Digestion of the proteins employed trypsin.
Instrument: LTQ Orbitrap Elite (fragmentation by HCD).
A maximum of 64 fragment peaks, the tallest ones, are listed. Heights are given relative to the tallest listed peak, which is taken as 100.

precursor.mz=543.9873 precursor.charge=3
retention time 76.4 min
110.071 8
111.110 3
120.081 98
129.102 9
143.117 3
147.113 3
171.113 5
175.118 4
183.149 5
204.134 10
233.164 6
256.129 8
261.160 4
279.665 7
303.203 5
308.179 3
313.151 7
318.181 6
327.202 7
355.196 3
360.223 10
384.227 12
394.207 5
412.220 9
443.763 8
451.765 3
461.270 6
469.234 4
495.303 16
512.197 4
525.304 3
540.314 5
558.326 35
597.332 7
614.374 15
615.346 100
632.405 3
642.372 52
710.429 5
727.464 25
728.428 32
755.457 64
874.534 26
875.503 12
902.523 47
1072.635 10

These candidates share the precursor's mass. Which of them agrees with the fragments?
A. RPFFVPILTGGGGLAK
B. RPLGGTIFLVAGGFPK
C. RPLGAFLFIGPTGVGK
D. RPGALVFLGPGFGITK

Option C. Matched b and y fragment ions: 2 for A, 1 for B, 17 for C and 2 for D.

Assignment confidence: 0.99
Annotated peaks:
imm. F	120.081
y1-H2O	129.102
LG-CO internal	143.117
y1	147.113
LG internal	171.113
b3-H2O^2+	175.118
y2	204.134
FL-CO internal	233.164
GPT internal	256.129
FL internal	261.160
y6^2+	279.665
y3	303.203
y7^2+	308.179
GPTG internal	313.151
FIG internal	318.181
PTGV internal	355.196
y4	360.223
PTGVG internal	412.220
b8^2+	451.765
y5	461.270
b5	495.303
y6-H2O	540.314
y6	558.326
y7-H2O	597.332
a6	614.374
y7	615.346
b6	642.372
y8-H2O	710.429
a7	727.464
y8	728.428
b7	755.457
a8	874.534
y9	875.503
b8	902.523
b10	1072.635